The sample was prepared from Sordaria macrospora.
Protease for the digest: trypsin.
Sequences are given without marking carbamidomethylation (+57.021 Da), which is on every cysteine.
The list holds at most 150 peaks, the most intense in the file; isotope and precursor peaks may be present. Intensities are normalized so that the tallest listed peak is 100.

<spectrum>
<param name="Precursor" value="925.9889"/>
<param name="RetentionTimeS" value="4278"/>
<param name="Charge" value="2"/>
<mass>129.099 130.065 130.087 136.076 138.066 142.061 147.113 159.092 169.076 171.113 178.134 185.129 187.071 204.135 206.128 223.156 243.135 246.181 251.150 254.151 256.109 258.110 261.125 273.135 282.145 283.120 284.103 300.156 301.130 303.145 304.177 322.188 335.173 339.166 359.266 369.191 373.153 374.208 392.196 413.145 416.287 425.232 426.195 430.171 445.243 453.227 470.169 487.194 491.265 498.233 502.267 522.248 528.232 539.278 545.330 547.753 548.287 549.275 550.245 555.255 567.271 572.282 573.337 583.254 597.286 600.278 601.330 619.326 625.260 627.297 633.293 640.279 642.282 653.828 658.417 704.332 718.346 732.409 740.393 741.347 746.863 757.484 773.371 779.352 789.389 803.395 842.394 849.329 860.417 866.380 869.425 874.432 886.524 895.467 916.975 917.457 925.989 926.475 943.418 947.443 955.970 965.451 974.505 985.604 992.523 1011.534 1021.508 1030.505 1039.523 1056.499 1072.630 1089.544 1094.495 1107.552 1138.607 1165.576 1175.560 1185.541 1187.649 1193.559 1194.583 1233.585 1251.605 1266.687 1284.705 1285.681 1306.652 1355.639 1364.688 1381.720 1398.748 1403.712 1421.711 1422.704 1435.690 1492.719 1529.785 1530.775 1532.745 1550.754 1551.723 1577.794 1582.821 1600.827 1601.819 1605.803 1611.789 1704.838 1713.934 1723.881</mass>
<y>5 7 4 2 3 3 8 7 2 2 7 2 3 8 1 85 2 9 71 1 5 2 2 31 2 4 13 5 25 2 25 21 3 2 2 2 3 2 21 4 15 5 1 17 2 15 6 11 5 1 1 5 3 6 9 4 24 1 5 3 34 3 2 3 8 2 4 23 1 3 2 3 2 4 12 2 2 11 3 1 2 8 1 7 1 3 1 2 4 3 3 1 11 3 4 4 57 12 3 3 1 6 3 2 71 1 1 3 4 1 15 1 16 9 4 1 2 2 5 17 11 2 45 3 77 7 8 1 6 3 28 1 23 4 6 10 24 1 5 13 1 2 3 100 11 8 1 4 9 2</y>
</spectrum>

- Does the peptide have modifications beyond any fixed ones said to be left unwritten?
  No, there is none to report.

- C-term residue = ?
  Lysine [K].

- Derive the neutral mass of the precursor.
  Neutral mass = 2 × (m/z − 1.00728) = 1849.963 Da.

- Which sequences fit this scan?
  HIAMNPDSVEVLEGLVK, 99%

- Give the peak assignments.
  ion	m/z
y1+	147.113
y2+	246.181
y3+	359.266
y4+	416.287
y5+	545.330
y6+	658.417
y7+	757.484
y8+	886.524
y10+	1072.630
y11+	1187.649
y12+	1284.705
y13+	1398.748
y14+	1529.785
y15+	1600.827
b2+	251.150
b3+	322.188
b4+	453.227
b5+	567.271
b7+	779.352
b8+	866.380
b9+	965.451
b10+	1094.495
b10++	547.753
b11+	1193.559
b11++	597.286
b12+	1306.652
b12++	653.828
b13+	1435.690
b13++	718.346
b14+	1492.719
b14++	746.863
b15+	1605.803
b15++	803.395
y1-NH3+	130.087
y12-H2O+	1266.687
y13-NH3+	1381.720
y15-H2O+	1582.821
b3-H2O+	304.177
b5-NH3+	550.245
b9-H2O+	947.443
b11-H2O+	1175.560
a2+	223.156
a4+	425.232
a5+	539.278
a11+	1165.576
a15+	1577.794
prec-H2O++	916.975
prec++	925.989
internal-GL	171.113
internal-IA	185.129
internal-EG	187.071
internal-LE	243.135
internal-LEG-H2O	282.145
internal-LEG	300.156
internal-PDSVE	528.232
internal-PDSVEV	627.297
y14+ isotope	1530.775
y15+ isotope	1601.819
Apparently also in the isolation window: NWEGLGSDPYLAGVGMGK (2+, m/z 925.94): y2+ 204.135, b2+ 301.130, y3+ 335.173, y4+ 392.196, b3+ 430.171, b4+ 487.194, y5+ 491.265, y6+ 548.287, b5+ 600.278, y7+ 619.326, y8+ 732.409, y9+ 895.467, y10+ 992.523, y11+ 1107.552, y12+ 1194.583, y13+ 1251.605, y14+ 1364.688, y15+ 1421.711, y16+ 1550.754